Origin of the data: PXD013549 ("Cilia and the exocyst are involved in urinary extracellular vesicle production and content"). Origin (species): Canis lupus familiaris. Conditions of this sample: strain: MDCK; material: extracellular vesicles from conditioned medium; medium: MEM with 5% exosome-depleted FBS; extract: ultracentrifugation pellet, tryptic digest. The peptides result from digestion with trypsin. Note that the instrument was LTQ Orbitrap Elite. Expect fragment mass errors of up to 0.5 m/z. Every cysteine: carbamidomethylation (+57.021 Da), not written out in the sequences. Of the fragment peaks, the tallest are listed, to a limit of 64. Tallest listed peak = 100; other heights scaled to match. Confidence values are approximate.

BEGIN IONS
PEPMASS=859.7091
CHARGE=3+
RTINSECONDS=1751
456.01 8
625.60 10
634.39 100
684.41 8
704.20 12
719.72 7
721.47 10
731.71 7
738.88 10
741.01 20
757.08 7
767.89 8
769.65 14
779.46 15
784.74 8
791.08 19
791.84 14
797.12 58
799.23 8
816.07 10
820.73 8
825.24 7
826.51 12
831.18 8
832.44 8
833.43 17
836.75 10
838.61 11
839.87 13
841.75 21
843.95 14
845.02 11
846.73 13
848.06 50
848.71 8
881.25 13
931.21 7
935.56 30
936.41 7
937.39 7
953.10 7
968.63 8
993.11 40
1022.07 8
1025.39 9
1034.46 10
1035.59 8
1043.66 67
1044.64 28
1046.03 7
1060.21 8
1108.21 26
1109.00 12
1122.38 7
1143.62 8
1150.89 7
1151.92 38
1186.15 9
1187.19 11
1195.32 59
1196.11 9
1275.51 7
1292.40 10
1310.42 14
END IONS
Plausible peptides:
  STSSETDCNDNVPSHKNPASSQSK 90%
Formula: C100H161N33O45S
Theoretical neutral mass: 2576.1045 Da
Precursor error: +0.4 ppm
Bonds covered: 9 of 23
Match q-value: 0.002
Order taken from the database: S1-T2, C8-D10, N11-V12, P13-N17, P18-K24
Interpreted peaks: 625.60 (b17^3 or y12-H2O^2), 634.39 (y12^2), 704.20 (y7 or b13^2), 741.01 (y14^2), 797.12 (y22^3), 935.56 (y17^2), 937.39 (b17^2), 993.11 (y18^2), 1043.66 (y19^2), 1108.21 (y20^2), 1151.92 (y21^2), 1186.15 (y22-H2O^2), 1195.32 (y22^2), 1310.42 (b12)